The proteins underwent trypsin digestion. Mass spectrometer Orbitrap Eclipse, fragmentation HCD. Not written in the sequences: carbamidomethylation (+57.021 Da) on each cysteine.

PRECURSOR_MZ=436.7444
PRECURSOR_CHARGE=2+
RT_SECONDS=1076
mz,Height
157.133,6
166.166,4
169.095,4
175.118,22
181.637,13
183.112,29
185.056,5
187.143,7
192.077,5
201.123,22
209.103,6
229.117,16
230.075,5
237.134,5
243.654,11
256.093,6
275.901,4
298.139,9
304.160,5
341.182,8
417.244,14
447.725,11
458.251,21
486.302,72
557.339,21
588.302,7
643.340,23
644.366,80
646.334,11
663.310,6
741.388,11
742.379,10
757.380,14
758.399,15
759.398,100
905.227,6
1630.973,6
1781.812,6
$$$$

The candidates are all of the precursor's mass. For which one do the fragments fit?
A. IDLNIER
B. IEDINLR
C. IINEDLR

Best fit: A

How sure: 0.98
Annotation:
  175.118 y1
  304.160 y2
  417.244 y3
  644.366 y5
  759.398 y6
  229.117 b2
  741.388 y6-H2O
  201.123 a2